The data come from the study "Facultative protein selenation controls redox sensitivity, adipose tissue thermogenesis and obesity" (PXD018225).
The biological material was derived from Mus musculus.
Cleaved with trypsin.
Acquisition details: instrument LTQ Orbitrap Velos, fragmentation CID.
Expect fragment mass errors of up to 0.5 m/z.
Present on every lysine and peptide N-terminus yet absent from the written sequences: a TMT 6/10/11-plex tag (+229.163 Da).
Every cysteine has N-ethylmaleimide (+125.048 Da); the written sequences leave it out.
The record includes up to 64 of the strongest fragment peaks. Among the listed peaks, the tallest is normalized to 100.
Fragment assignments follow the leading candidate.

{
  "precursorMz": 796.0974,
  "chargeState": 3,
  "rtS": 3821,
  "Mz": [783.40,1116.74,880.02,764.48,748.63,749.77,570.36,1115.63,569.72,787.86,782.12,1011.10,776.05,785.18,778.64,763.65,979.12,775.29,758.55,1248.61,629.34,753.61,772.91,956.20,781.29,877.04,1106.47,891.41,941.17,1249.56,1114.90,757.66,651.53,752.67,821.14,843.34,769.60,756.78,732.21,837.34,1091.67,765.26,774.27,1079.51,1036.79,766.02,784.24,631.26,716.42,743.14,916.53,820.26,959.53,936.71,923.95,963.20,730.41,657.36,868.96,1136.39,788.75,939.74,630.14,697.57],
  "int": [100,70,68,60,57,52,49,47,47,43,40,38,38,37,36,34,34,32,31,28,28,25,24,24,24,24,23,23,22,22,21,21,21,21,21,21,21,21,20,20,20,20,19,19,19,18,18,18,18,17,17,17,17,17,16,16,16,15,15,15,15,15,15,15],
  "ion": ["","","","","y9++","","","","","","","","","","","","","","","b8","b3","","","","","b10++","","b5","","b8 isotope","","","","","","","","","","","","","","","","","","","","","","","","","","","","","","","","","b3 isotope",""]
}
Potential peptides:
- HFDFDLEDFKGNSK - 90%
Molecular formula: C101[13C]12H167N22[15N]3O31
Calculated monoisotopic mass: 2385.2573 Da
Precursor error: +5.5 ppm
Share of listed intensity explained: 11%
Bonds covered: 4 of 13
Source protein: Nipped-B-like protein (Nipbl, Q6KCD5)
Position in protein: 2147-2160
Neutral mass: 2385.270 Da
Order not shown by the fragments: H1-D3, F4-D5, L6-D8, F9-K10, G11-K14